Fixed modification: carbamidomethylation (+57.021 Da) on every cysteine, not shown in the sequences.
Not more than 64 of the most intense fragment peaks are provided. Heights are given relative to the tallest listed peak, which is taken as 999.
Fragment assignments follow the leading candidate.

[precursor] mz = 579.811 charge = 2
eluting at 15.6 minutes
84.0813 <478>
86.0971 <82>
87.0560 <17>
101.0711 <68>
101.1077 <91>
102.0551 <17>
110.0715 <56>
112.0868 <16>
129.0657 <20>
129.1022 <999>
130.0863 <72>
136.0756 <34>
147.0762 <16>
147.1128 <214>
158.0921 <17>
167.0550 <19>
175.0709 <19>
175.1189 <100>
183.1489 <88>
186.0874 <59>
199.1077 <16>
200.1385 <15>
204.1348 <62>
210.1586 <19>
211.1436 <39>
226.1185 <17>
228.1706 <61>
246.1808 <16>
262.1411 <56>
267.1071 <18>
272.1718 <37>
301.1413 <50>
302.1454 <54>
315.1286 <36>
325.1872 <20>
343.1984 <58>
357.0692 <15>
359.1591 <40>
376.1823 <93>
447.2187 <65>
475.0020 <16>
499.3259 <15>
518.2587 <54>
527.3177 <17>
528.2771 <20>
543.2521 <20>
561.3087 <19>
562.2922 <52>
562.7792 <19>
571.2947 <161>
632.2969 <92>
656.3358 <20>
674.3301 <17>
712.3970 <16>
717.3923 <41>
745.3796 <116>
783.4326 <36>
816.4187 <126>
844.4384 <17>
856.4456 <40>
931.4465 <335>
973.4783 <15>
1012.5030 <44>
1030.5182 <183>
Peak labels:
| m/z | ion |
|---|---|
| 84.0813 | imm(K-NH3) |
| 86.0971 | imm(L/I) |
| 87.0560 | imm(N) |
| 101.1077 | a1 |
| 129.1022 | y1-H2O |
| 130.0863 | y1-NH3 |
| 147.1128 | y1 |
| 158.0921 | int(NA-CO) |
| 186.0874 | int(NA) |
| 210.1586 | b2-H2O |
| 211.1436 | b2-NH3 |
| 228.1706 | b2 |
| 262.1411 | y2 |
| 325.1872 | b3-H2O |
| 343.1984 | b3 |
| 359.1591 | y3-NH3 |
| 376.1823 | y3 |
| 447.2187 | y4 |
| 499.3259 | a5 |
| 518.2587 | y5 |
| 527.3177 | b5 |
| 571.2947 | parent-NH3^2 |
| 632.2969 | y6 |
| 712.3970 | b7 |
| 745.3796 | y7 |
| 783.4326 | b8 |
| 816.4187 | y8 |
| 931.4465 | y9 |
| 1012.5030 | b10 |
| 1030.5182 | y10 |
Possible sequences:
1. KVDALNAANDK (prob. 99%)
Formula: C48H83N15O18 | Theoretical neutral mass: 1157.6041 Da | Matched intensity: 77% | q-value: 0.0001 | Measured neutral mass: 1157.607 Da | Residues the ladder does not order: none

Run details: Proteins were digested with trypsin.